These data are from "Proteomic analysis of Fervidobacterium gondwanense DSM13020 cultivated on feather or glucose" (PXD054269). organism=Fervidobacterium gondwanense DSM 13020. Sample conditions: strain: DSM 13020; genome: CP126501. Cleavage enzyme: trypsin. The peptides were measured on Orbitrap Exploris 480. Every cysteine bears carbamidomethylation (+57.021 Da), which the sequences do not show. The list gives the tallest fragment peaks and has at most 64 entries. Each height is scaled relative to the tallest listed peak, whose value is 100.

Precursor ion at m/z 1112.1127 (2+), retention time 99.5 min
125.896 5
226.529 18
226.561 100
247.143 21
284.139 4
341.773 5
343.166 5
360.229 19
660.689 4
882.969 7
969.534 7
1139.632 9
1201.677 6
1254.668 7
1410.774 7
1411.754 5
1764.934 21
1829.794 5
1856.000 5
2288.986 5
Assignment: FVLVPWAGVN(+0.98)GLPLELLNDR (confidence 0.90)
Mods: deamidation on N10
Theoretical neutral mass: 2222.2099 Da
Share of listed intensity explained: 37%
Protein match: Phosphoglycerate dehydrogenase (SAMN02745226_00020, A0A1M7RR89)
Residues: 66-85
Marked peaks: 247.14 is b2; 1764.93 is y16; 360.23 is b3; 1139.63 is y10; 969.53 is y8; 1254.67 is b12; 882.97 is y16++; 1410.77 is y13